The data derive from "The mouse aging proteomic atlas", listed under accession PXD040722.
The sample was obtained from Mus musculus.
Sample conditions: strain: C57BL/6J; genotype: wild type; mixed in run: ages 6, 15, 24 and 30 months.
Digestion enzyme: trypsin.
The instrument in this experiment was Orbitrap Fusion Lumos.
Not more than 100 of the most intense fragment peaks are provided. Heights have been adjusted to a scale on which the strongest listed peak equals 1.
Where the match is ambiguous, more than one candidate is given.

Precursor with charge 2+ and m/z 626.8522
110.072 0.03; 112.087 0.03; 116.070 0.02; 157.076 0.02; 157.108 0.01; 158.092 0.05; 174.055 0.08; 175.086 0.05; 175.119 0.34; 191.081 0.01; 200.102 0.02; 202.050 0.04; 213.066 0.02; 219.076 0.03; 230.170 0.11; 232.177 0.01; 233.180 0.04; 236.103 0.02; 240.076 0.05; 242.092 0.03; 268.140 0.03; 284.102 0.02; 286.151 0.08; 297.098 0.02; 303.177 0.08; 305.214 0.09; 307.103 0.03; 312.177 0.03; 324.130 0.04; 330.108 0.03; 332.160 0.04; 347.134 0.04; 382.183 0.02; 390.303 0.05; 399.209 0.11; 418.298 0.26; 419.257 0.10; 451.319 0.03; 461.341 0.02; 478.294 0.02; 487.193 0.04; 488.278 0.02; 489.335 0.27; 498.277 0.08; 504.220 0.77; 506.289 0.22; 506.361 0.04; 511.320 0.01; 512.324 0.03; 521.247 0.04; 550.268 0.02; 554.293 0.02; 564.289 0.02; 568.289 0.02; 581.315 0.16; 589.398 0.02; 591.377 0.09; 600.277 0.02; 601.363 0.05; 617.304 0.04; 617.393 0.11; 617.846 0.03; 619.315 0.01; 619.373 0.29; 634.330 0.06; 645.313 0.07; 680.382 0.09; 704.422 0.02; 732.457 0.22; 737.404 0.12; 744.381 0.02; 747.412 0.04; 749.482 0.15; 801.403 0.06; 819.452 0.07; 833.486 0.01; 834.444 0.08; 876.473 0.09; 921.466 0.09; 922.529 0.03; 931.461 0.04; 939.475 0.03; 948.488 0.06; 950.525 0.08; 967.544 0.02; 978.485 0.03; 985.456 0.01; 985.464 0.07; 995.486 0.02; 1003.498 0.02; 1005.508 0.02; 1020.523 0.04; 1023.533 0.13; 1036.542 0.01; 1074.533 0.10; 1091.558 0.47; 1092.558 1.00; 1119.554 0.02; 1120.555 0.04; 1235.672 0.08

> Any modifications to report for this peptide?
Yes. To report: a TMTpro tag on the N-terminus and dioxidation on W5.

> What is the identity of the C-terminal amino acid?
Arginine [R].

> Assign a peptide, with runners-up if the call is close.
(+304.21)-NSILW(+31.99)QR
Estimated confidence: strong

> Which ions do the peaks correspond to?
imm. R-NH3 112.087
y_1-H2O 157.108
y_1-NH3 158.092
y_1 175.119
y_2-NH3 286.151
y_2 303.177
intact tag 305.214
b_1 419.257
a_2 478.294
b_2-H2O 488.278
y_3-NH3 504.220
b_2 506.289
y_3 521.247
a_3 591.377
b_3-H2O 601.363
y_4-NH3 617.304
prec-H2O++ 617.846
b_3 619.373
y_4 634.330
b_4 732.457
y_5 747.412
y_6 834.444
a_5 922.529
b_5 950.525

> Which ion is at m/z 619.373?
Ion: b_3. m/z: 619.373. Corresponds to the first 3 residues (NSI), charge 1+.